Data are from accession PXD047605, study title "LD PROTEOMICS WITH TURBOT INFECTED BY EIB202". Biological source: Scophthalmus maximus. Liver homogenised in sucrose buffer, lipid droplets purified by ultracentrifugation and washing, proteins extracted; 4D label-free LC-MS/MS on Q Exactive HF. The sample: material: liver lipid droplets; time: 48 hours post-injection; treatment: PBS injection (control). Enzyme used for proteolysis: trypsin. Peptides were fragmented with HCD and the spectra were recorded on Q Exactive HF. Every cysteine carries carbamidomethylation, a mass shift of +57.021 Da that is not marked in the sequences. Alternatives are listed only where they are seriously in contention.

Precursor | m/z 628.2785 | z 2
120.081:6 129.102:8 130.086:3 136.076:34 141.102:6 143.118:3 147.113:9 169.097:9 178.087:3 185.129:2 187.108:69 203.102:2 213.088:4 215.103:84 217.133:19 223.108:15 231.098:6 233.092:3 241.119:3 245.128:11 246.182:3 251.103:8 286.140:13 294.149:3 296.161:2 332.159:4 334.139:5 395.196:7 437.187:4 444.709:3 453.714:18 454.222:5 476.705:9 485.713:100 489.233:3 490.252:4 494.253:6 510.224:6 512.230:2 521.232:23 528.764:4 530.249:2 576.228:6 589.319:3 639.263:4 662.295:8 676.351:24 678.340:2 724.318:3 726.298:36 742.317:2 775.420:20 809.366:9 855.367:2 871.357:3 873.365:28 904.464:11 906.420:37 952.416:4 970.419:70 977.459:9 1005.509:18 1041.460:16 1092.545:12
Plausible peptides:
* DVAPFSEDTM[+15.9949]K [99%]
Mods: oxidation on M10
Chemical formula: C53H82N12O21S
Calculated mass: 1254.5438 Da
Error: -1.1 ppm
Bonds covered: 9 of 10
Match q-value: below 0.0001
Fragment ions: 120.081 immonium F, 129.102 y1-H2O, 130.086 y1-NH3, 141.102 int. AP-CO, 147.113 y1, 169.097 int. AP, 187.108 a2, 215.103 b2, 217.133 int. PF-CO, 245.128 int. PF, 286.140 b3, 294.149 y2, 332.159 int. PFS, 395.196 y3, 437.187 y7++, 453.714 y8-CH4SO++, 476.705 y8-H2O++, 485.713 y8++, 489.233 y9-CH4SO++, 510.224 y4, 512.230 y9-H2O++, 521.232 y9++, 576.228 int. PFSED, 639.263 y5, 662.295 y6-CH4SO, 726.298 y6, 809.366 y7-CH4SO, 873.365 y7, 906.420 y8-CH4SO, 952.416 y8-H2O, 970.419 y8, 977.459 y9-CH4SO, 1041.460 y9
Probable second peptide in the scan: YSTEVSVDEVK [z=2] - 246.182 y2, 251.103 b2, 490.252 y4, 589.319 y5, 676.351 y6, 775.420 y7, 904.464 y8, 1005.509 y9, 1092.545 y10